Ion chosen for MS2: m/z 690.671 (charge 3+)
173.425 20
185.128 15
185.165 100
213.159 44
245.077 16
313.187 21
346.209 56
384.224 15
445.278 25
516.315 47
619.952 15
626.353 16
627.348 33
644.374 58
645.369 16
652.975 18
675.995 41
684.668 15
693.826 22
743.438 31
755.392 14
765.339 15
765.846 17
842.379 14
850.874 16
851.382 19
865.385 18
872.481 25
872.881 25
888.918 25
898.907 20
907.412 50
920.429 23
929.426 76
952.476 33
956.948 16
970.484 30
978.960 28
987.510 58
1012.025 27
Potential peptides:
1. IVINTPSSHGGIGDLYNFK and a calcium ion in place of two protons (+37.947 Da), position not fixed by the fragments (confidence 40%)
Measured neutral mass: 2068.991 Da
Peaks accounted for:
- 765.339: y14++
- 872.881: y16++
- 929.426: y17++
- 619.952: y17+++
- 978.960: y18++
- 652.975: y18+++
- 213.159: b2
- 693.826: b14++
- 888.918: b17++
- 920.429: y17-H2O++
- 185.165: a2
- 684.668: precursor-H2O+++
- 765.846: y14++ isotope

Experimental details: Sample details: material: cell lysate; treatment: vehicle (DMSO); time: 4 h. Proteolytic enzyme: trypsin. Spectra were acquired on Orbitrap Fusion.